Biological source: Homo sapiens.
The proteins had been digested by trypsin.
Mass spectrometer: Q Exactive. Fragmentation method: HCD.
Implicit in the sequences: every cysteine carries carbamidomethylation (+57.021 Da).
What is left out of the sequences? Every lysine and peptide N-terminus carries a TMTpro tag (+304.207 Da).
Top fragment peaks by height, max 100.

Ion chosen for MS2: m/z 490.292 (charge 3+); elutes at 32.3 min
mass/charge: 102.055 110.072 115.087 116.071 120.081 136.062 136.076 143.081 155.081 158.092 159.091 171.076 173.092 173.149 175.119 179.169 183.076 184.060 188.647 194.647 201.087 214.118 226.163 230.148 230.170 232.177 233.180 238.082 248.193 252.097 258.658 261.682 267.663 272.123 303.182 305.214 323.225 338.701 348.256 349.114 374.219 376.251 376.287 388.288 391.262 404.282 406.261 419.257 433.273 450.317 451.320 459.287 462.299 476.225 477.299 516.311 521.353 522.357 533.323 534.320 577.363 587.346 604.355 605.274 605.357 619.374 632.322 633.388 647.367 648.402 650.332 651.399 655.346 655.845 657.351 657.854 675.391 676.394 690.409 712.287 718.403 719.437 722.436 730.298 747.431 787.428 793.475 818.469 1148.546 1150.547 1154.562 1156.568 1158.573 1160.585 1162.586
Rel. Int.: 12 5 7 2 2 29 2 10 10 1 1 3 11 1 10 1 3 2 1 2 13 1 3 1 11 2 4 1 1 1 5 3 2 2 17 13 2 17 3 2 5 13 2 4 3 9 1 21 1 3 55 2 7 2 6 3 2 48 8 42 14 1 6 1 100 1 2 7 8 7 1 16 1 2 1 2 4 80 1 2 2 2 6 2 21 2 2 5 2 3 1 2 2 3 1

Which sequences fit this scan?
- ATGAAAAEAK | firm

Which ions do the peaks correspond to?
y1: 451.320
y1++: 226.163
y2: 522.357
y2++: 261.682
y3: 651.399
y4: 722.436
y5: 793.475
b1: 376.251
b2: 477.299
b3: 534.320
b4: 605.357
b5: 676.394
b6: 747.431
b7: 818.469
y3-H2O: 633.388
b2-H2O: 459.287
b3-H2O: 516.311
b4-H2O: 587.346
a1: 348.256
a4: 577.363
a5: 648.402
a6: 719.437
internal AA-CO: 115.087
internal AA: 143.081
internal AE-CO: 173.092
internal AE-H2O: 183.076
internal AE: 201.087
internal AAA: 214.118
internal AAE: 272.123
E immonium: 102.055
intact tag: 305.214

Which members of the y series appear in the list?
y1, y2, y3, y4 and y5.